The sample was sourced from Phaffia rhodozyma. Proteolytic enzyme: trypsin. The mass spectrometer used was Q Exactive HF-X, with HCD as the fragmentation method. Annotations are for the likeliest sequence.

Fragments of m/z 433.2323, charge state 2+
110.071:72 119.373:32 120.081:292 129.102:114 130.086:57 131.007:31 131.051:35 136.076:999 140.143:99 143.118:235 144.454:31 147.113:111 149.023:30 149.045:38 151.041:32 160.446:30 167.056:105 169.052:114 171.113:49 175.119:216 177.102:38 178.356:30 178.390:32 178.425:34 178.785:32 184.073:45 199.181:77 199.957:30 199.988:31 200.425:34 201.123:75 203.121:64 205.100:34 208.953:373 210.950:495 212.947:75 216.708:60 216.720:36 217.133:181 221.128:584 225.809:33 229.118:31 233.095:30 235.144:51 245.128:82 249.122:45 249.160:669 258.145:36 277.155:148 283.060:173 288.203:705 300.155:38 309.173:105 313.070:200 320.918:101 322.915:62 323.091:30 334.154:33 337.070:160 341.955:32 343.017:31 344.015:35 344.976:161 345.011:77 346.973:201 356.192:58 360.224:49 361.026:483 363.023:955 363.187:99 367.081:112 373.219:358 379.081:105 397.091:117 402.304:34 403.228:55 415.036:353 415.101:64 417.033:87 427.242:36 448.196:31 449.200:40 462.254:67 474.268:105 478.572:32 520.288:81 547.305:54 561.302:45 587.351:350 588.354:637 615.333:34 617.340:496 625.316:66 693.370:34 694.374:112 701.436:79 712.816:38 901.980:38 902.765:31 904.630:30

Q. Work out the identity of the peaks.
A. y1 (175.119), y3 (373.219), y4 (520.288), y5 (617.340), y5 2+ (309.173), b2 (249.122), y3-NH3 (356.192), a2 (221.128), imm. F (120.081)

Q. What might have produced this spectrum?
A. {"TFPFPTR": "85%", "other": "15%"}

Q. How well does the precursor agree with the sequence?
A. That is an error of +0.8 ppm, since the calculated m/z is 433.2320.